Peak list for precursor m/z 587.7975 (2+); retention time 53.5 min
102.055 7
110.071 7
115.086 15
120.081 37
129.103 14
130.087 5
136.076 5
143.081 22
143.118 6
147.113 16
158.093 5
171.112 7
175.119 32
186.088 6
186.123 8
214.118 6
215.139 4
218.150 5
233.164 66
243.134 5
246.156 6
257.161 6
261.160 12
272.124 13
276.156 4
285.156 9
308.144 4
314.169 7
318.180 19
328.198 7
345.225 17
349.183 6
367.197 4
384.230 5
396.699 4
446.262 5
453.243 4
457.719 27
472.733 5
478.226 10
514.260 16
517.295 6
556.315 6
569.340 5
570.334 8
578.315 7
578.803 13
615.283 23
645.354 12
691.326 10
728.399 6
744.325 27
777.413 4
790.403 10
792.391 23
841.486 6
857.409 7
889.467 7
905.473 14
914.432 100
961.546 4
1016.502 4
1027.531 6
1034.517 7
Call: FIGLEHESSR (near certain)
Modified residues: none
Chemical formula: C51H79N15O17
Bond coverage: 8 of 9
Order not shown by the fragments: none
What each peak is:
imm E	102.055
imm H	110.071
imm F	120.081
internal-IG-CO	143.118
y1-NH3+	158.093
internal-IG	171.112
y1+	175.119
internal-LE-CO	215.139
a2+	233.164
internal-LE	243.134
b2+	261.160
y5++	308.144
b3+	318.180
y3+	349.183
y8++	457.719
y4+	478.226
y9++	514.260
y5+	615.283
y6+	744.325
y7+	857.409
y8+	914.432

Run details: Digestion: trypsin. MS/MS on Orbitrap Exploris 480, fragmentation by HCD.